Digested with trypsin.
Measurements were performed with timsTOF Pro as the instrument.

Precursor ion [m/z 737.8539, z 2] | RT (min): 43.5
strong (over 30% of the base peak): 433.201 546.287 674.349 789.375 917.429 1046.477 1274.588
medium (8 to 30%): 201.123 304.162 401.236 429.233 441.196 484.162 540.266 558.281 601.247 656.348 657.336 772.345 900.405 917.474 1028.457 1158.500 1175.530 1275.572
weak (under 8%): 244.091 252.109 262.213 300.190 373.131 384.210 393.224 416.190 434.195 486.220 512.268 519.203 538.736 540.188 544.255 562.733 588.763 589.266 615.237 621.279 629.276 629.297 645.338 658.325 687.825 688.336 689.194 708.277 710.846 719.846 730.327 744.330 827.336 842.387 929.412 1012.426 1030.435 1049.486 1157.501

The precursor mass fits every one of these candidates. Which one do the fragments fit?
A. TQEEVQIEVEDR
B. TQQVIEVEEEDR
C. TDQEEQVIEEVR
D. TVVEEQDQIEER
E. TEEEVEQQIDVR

D. Counting the matched b and y ions gives 0 for A, 0 for B, 0 for C, 14 for D and 1 for E.

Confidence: 99%
Peak identities: 1274.588 is y10, 789.375 is y6, 1046.477 is y8, 917.429 is y7, 546.287 is y4, 674.349 is y5, 433.201 is y3, 1175.530 is y9, 1158.500 is y9-NH3, 1028.457 is y8-H2O, 201.123 is b2, 900.405 is y7-NH3, 540.266 is b5-H2O, 429.233 is b4, 304.162 is y2, 401.236 is a4, 558.281 is b5, 772.345 is y6-NH3, 656.348 is y5-H2O, 300.190 is b3, 486.220 is int. VEEQ, 1157.501 is y9-H2O, 629.276 is y10-NH3²⁺, 929.412 is b8, 244.091 is int. QD